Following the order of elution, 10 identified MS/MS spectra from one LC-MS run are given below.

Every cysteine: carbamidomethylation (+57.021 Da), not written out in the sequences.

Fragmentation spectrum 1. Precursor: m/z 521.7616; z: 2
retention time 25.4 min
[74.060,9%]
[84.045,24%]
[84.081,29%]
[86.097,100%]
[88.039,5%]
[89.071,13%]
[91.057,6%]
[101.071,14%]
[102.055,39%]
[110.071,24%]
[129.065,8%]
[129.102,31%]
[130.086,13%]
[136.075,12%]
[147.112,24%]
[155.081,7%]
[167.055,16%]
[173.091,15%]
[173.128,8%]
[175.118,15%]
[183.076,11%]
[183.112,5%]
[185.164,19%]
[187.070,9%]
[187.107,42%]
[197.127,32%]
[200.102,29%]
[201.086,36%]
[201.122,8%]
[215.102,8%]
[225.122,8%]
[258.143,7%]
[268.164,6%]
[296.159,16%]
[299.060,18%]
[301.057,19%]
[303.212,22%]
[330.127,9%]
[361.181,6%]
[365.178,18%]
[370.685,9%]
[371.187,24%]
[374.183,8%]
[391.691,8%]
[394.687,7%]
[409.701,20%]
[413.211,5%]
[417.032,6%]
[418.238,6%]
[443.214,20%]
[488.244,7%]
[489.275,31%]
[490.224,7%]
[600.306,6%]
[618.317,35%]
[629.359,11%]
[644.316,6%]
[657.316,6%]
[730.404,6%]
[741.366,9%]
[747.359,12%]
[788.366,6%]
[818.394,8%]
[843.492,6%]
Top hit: [-17.0265]-QIAEEADRK
Match confidence: 0.99
Competing matches: nothing close
Calculated mass: 1041.5091 Da | Intensity explained: 53% | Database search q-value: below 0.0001 | Measured neutral mass: 1041.509 Da | Residues the ladder does not order: Q1-I2
Fragment assignments: 147.11 y1; 303.21 y2; 418.24 y3; 489.28 y4; 618.32 y5; 747.36 y6; 374.18 y6++; 818.39 y7; 409.70 y7++; 225.12 b2; 296.16 b3; 129.10 y1-H2O; 130.09 y1-NH3; 600.31 y5-H2O; 365.18 y6-H2O++; 84.05 a1; 197.13 a2; 268.16 a3; 330.13 internal AEE; 443.21 internal IAEE; 84.08 imm. K-NH3; 86.10 imm. L/I; 88.04 imm. D; 101.07 imm. Q; 102.06 imm. E

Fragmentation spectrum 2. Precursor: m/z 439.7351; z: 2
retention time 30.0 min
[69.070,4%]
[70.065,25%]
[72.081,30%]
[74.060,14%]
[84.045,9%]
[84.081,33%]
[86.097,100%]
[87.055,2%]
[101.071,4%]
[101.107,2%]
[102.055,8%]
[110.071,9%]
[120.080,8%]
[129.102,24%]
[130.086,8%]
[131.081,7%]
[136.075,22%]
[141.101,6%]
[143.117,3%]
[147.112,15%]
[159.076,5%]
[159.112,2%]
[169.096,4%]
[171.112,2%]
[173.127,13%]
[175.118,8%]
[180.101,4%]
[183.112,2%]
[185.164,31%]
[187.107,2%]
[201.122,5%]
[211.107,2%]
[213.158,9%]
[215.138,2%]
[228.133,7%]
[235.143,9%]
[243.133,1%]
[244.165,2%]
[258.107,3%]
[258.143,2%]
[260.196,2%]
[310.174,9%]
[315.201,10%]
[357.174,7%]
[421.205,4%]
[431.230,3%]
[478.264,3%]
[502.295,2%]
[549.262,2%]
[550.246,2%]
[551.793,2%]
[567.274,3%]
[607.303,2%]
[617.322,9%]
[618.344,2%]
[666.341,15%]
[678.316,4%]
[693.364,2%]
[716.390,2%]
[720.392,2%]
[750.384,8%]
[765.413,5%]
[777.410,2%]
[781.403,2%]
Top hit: TGIEYPAK
Match confidence: 0.99
Competing matches: nothing close
Calculated mass: 877.4545 Da | Intensity explained: 57% | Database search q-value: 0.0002 | Measured neutral mass: 877.456 Da | Residues the ladder does not order: P6-A7
Fragment assignments: 147.11 y1; 315.20 y3; 478.26 y4; 607.30 y5; 720.39 y6; 777.41 y7; 159.08 b2; 129.10 y1-H2O; 130.09 y1-NH3; 201.12 y2-NH3; 74.06 a1; 131.08 a2; 244.17 a3; 141.10 internal PA-CO; 143.12 internal GI-CO; 169.10 internal PA; 171.11 internal GI; 215.14 internal IE-CO; 243.13 internal IE; 70.07 imm. P; 84.05 imm. E-H2O; 84.08 imm. K-NH3; 86.10 imm. L/I; 101.11 imm. K; 102.06 imm. E; 136.08 imm. Y

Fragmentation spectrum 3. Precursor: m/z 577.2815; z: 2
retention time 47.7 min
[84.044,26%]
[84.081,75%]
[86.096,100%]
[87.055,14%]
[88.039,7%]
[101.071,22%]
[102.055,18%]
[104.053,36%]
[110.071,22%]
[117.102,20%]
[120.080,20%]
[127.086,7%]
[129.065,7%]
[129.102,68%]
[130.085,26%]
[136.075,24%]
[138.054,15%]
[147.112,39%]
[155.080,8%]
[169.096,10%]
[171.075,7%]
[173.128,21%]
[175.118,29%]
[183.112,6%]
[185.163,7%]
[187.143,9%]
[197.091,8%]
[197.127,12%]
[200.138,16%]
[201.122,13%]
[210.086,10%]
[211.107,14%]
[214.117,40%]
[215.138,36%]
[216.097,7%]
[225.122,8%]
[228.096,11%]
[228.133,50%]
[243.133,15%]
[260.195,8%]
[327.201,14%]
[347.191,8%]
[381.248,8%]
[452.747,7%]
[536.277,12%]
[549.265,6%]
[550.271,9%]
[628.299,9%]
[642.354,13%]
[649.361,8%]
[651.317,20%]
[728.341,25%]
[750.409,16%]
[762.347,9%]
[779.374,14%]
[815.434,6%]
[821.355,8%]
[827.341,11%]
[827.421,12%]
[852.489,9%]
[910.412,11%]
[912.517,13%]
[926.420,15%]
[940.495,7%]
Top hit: VQVYDAMAEK
Match confidence: 0.99
Competing matches: nothing close
Calculated mass: 1152.5485 Da | Intensity explained: 40% | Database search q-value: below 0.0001 | Measured neutral mass: 1152.548 Da | Residues the ladder does not order: V1-Q2, Y4-D5, A6-M7, A8-E9
Fragment assignments: 147.11 y1; 347.19 y3; 549.27 y5; 926.42 y8; 228.13 b2; 327.20 b3; 129.10 y1-H2O; 130.09 y1-NH3; 211.11 b2-NH3; 200.14 a2; 84.04 imm. E-H2O; 84.08 imm. K-NH3; 88.04 imm. D; 101.07 imm. Q; 102.06 imm. E; 104.05 imm. M; 136.08 imm. Y

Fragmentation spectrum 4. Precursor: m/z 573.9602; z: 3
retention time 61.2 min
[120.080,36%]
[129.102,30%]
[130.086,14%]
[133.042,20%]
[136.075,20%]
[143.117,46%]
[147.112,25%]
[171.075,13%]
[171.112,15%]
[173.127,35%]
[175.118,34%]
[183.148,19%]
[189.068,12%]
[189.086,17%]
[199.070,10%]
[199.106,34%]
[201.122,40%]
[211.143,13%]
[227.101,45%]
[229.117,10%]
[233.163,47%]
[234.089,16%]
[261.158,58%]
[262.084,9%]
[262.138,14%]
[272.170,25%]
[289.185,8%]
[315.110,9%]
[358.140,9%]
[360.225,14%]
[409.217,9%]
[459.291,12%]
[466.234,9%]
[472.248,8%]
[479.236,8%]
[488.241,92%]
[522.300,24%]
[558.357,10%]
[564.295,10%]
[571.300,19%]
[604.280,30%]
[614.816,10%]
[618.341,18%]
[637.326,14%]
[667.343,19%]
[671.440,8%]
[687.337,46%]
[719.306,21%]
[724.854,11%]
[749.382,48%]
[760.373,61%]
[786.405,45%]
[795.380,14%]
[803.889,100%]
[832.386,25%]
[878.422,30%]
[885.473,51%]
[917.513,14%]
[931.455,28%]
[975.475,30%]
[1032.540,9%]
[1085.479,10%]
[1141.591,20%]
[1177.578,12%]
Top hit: LSADRPLNSEDIYAR
Match confidence: 0.99
Competing matches: nothing close
Calculated mass: 1718.8588 Da | Intensity explained: 25% | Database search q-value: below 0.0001 | Measured neutral mass: 1718.859 Da | Residues the ladder does not order: P6-E10, Y13-A14
Fragment assignments: 175.12 y1; 409.22 y3; 522.30 y4; 637.33 y5; 1177.58 y10; 667.34 y11++; 724.85 y12++; 760.37 y13++; 803.89 y14++; 201.12 b2; 795.38 y14-NH3++; 173.13 a2; 136.08 imm. Y
Probably co-isolated: AVPEMTAALDK, charge 2, m/z 573.30; its peaks: 147.11 y1; 171.11 b2; 262.14 y2; 618.34 y6; 749.38 y7; 878.42 y8; 975.48 y9

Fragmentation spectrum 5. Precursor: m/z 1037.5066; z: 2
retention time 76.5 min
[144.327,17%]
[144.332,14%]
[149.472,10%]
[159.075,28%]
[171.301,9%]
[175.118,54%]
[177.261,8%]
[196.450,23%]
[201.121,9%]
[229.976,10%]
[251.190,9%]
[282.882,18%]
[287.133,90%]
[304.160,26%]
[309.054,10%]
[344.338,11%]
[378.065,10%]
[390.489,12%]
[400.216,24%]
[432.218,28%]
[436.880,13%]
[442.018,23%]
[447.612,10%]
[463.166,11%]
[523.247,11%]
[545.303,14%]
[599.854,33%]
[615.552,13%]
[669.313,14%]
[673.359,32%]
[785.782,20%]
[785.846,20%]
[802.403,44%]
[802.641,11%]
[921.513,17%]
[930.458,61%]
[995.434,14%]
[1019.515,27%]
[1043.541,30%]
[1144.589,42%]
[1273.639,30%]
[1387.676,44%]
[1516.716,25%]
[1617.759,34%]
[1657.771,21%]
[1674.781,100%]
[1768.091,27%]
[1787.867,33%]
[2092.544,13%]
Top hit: SAQLGTENETLQEQLQER
Match confidence: 0.99
Competing matches: nothing close
Calculated mass: 2072.9974 Da | Intensity explained: 64% | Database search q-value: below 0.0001 | Measured neutral mass: 2072.999 Da | Residues the ladder does not order: S1-A2
Fragment assignments: 175.12 y1; 304.16 y2; 432.22 y3; 545.30 y4; 673.36 y5; 802.40 y6; 930.46 y7; 1043.54 y8; 1144.59 y9; 1273.64 y10; 1387.68 y11; 1516.72 y12; 1617.76 y13; 1674.78 y14; 1787.87 y15; 159.08 b2; 287.13 b3; 400.22 b4; 1657.77 y14-NH3; 669.31 b7-H2O

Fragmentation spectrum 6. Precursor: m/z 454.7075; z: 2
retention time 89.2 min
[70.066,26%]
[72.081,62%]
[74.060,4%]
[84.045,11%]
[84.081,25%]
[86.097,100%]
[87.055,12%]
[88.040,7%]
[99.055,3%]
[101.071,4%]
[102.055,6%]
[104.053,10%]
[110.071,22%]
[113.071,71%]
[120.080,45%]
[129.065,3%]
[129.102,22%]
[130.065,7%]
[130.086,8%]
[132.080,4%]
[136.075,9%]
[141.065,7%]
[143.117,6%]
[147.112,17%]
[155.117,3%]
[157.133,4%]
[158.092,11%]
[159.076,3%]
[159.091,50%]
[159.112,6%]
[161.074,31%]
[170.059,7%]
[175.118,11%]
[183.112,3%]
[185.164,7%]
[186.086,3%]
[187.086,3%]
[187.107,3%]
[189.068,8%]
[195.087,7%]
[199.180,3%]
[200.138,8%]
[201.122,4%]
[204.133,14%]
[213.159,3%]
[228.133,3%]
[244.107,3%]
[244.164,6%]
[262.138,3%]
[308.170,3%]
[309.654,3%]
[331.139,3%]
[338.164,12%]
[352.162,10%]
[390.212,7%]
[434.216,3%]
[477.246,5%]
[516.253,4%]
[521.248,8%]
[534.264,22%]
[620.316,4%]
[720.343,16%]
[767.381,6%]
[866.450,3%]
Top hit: GMWGSWGK
Match confidence: 0.99
Competing matches: nothing close
Calculated mass: 907.4011 Da | Intensity explained: 32% | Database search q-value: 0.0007 | Measured neutral mass: 907.400 Da | Residues the ladder does not order: G1-M2
Fragment assignments: 147.11 y1; 204.13 y2; 390.21 y3; 477.25 y4; 534.26 y5; 720.34 y6; 189.07 b2; 129.10 y1-H2O; 130.09 y1-NH3; 187.11 y2-NH3; 516.25 y5-H2O; 352.16 y6-NH3++; 161.07 a2; 331.14 internal WGS; 84.08 imm. K-NH3; 104.05 imm. M; 159.09 imm. W

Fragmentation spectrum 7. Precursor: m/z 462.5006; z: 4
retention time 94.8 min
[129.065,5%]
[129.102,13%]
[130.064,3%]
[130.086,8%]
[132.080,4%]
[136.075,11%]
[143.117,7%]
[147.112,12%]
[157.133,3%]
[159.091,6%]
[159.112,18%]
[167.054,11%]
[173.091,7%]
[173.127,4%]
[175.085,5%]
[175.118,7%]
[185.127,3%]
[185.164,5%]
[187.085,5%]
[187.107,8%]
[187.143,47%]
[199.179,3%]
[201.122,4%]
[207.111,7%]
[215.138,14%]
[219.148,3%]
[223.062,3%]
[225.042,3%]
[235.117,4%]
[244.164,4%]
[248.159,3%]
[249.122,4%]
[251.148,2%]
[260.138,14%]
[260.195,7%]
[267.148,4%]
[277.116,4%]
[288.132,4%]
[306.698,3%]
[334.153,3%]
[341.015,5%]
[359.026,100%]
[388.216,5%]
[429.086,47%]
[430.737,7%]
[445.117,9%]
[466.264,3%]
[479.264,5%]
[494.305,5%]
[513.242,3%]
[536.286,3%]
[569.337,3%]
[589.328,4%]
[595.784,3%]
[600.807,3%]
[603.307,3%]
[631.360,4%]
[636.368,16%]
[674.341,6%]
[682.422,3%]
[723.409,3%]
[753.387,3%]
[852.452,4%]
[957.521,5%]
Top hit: TLVSVFENPHQTPHIK
Match confidence: 0.99
Competing matches: nothing close
Calculated mass: 1845.9737 Da | Intensity explained: 26% | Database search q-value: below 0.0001 | Measured neutral mass: 1845.973 Da | Residues the ladder does not order: T1-L2, V3-V5, Q11-T12, P13-H14
Fragment assignments: 147.11 y1; 260.20 y2; 494.31 y4; 723.41 y6; 430.74 y7++; 957.52 y8; 479.26 y8++; 536.29 y9++; 600.81 y10++; 674.34 y11++; 215.14 b2; 129.10 y1-H2O; 130.09 y1-NH3; 187.14 a2

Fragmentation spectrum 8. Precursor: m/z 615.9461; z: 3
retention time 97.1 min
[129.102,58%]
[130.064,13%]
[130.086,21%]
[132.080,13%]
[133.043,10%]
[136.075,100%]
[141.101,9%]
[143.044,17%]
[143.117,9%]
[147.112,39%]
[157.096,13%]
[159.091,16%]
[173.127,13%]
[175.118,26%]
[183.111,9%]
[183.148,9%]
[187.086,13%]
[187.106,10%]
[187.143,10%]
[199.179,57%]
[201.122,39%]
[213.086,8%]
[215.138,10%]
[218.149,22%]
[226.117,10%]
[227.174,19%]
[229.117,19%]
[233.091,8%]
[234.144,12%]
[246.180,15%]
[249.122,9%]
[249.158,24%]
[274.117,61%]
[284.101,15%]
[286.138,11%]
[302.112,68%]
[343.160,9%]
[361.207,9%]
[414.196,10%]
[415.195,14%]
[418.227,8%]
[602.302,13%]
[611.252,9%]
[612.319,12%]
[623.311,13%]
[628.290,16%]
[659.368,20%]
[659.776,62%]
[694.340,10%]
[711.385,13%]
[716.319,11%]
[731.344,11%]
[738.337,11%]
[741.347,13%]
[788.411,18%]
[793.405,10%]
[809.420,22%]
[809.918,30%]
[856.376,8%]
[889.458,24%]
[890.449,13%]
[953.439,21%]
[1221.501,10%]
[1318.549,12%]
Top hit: DWILPSDYDHADAEAK
Match confidence: 0.99
Competing matches: nothing close
Calculated mass: 1844.8217 Da | Intensity explained: 53% | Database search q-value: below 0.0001 | Measured neutral mass: 1844.816 Da | Residues the ladder does not order: D1-W2, S6-Y8, H10-D12, A13-E14
Fragment assignments: 147.11 y1; 218.15 y2; 418.23 y4; 741.35 y7; 856.38 y8; 1221.50 y11; 611.25 y11++; 1318.55 y12; 659.78 y12++; 716.32 y13++; 302.11 b2; 415.20 b3; 129.10 y1-H2O; 130.09 y1-NH3; 201.12 y2-NH3; 284.10 b2-H2O; 274.12 a2; 199.18 internal IL-CO; 227.17 internal IL; 136.08 imm. Y; 159.09 imm. W
Probably co-isolated: VEGAGVDVNLTEANIDVK, charge 3, m/z 614.99; its peaks: 229.12 b2; 246.18 y2; 286.14 b3; 361.21 y3; 414.20 b5; 628.29 b7; 659.37 y6; 788.41 y7; 889.46 y8

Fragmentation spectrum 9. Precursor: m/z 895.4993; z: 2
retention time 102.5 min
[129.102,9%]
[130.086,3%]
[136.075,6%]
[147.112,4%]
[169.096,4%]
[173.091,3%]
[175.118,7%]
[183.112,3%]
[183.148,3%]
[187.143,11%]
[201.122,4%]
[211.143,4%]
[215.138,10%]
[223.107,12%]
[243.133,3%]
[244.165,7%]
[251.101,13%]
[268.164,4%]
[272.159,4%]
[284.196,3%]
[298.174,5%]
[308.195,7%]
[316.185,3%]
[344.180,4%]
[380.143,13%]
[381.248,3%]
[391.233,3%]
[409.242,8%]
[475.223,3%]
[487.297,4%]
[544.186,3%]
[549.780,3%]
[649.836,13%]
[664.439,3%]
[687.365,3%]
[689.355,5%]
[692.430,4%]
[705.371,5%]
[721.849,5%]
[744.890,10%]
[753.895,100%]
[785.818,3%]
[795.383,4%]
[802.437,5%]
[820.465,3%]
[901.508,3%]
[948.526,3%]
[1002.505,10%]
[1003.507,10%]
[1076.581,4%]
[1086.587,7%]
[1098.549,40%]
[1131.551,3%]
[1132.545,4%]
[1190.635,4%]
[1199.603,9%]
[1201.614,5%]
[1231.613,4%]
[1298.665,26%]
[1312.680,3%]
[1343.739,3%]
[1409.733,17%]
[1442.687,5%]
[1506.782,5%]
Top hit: LGLPPLTPEQQEALQR
Match confidence: 0.90
Competing matches: nothing close
Calculated mass: 1788.9734 Da | Intensity explained: 53% | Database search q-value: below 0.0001 | Measured neutral mass: 1788.984 Da | Residues the ladder does not order: L1-L3, P8-E12, A13-Q15
Fragment assignments: 175.12 y1; 487.30 y4; 1098.55 y9; 549.78 y9++; 1199.60 y10; 1312.68 y11; 1409.73 y12; 705.37 y12++; 1506.78 y13; 753.90 y13++; 284.20 b3; 381.25 b4; 692.43 b7; 744.89 y13-H2O++; 664.44 a7; 183.15 internal LP-CO; 187.14 internal LT-CO; 211.14 internal LP; 215.14 internal LT; 268.16 internal GLP; 308.20 internal LPP; 409.24 internal PPLT

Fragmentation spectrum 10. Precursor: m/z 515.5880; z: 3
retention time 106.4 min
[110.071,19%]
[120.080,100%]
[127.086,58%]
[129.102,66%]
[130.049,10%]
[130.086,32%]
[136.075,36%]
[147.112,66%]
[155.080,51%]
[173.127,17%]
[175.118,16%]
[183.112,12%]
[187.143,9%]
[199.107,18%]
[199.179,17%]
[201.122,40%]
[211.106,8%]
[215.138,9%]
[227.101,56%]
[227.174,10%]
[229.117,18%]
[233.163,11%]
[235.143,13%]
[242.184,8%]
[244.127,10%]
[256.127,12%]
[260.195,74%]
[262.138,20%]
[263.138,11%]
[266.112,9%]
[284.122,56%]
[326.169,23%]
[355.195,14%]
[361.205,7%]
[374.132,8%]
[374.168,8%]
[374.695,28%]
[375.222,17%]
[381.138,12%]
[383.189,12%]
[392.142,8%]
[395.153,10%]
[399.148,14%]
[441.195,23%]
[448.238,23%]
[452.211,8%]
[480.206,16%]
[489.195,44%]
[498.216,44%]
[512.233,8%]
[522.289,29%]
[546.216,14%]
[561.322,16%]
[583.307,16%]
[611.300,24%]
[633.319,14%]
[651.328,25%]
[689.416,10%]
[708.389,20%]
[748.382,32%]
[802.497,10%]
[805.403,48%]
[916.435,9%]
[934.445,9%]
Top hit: GPEVDIEGPEFDIK
Match confidence: 0.99
Competing matches: nothing close
Calculated mass: 1543.7406 Da | Intensity explained: 75% | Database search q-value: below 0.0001 | Measured neutral mass: 1543.742 Da | Residues the ladder does not order: G1-P2
Fragment assignments: 147.11 y1; 260.20 y2; 375.22 y3; 522.29 y4; 651.33 y5; 326.17 y5++; 748.38 y6; 374.70 y6++; 805.40 y7; 934.45 y8; 155.08 b2; 284.12 b3; 383.19 b4; 498.22 b5; 611.30 b6; 129.10 y1-H2O; 130.09 y1-NH3; 242.18 y2-H2O; 633.32 y5-H2O; 916.44 y8-H2O; 266.11 b3-H2O; 480.21 b5-H2O; 127.09 a2; 256.13 a3; 355.20 a4; 583.31 a6; 199.11 internal PE-CO; 201.12 internal EV-CO; 211.11 internal EV-H2O; 227.10 internal PE; 229.12 internal EV; 374.13 internal EFD-H2O; 374.17 internal PEF; 392.14 internal EFD; 441.20 internal PEVD; 489.20 internal PEFD; 120.08 imm. F

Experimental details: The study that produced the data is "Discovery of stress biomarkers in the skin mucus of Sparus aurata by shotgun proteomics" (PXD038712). The sample under study is from Sparus aurata. Sample details: material: skin mucus; treatment: hypoxia. Digestion: trypsin. Run on Q Exactive.